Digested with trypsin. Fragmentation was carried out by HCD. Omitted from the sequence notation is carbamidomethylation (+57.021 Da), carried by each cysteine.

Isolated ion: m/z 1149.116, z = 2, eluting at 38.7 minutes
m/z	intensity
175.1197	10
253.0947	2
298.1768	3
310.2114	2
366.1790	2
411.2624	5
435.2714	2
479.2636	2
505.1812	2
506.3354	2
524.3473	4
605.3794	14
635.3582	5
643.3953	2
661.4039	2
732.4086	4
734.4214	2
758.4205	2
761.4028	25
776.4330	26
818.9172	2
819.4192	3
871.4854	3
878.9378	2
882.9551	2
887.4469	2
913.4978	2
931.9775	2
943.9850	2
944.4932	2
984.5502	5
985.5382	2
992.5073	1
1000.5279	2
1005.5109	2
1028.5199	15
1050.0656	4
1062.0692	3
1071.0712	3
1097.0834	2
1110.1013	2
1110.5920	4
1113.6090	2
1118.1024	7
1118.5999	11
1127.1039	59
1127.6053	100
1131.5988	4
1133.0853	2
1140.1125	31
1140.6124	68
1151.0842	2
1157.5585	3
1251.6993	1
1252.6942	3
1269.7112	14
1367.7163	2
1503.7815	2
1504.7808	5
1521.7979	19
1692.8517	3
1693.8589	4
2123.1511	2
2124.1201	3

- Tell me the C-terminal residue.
  Arginine, R.

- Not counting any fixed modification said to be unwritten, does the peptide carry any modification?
  Nope.

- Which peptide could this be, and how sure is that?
  TPVLLHDHDERLHEAVFLR
Confidence: very strong

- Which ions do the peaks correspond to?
  175.1197 (y1+) | 253.0947 (int. HD) | 298.1768 (b3+) | 310.2114 (int. PVL) | 366.1790 (int. LHD) | 411.2624 (b4+) | 435.2714 (y3+) | 479.2636 (int. LLHD) | 505.1812 (int. HDHD) | 506.3354 (b5-H2O+) | 524.3473 (b5+) | 605.3794 (y5+) | 635.3582 (y10++) | 643.3953 (b6-H2O+) | 661.4039 (b6+) | 734.4214 (y6+) | 758.4205 (b7-H2O+) | 761.4028 (y12++) | 776.4330 (b7+) | 818.9172 (y13++) | 819.4192 (y13++ 13C) | 871.4854 (y7+) | 878.9378 (y14-NH3++) | 887.4469 (y14++) | 913.4978 (b8+) | 931.9775 (b16++) | 943.9850 (y15++) | 944.4932 (y15++ 13C) | 1000.5279 (y16++) | 1005.5109 (b17++) | 1028.5199 (b9+) | 1050.0656 (y17++) | 1062.0692 (b18++) | 1140.1125 (prec-H2O++) | 1140.6124 (prec-NH3++) | 1157.5585 (b10+) | 1251.6993 (y10-H2O+) | 1252.6942 (y10-NH3+) | 1269.7112 (y10+) | 1367.7163 (y11-NH3+) | 1503.7815 (y12-H2O+) | 1504.7808 (y12-NH3+) | 1521.7979 (y12+) | 1692.8517 (b14+) | 1693.8589 (b14+ 13C)

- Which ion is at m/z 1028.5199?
  The peak at m/z 1028.5199 is assigned to b9+, which represents the first 9 residues (TPVLLHDHD), charge 1+.

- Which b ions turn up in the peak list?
  b3, b4, b5, b6, b7, b8, b9, b10, b14, b16, b17 and b18.

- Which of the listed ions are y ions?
  y1, y3, y5, y6, y7, y10, y12, y13, y14, y15, y16 and y17.

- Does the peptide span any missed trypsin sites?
  Missed after R11; count 1.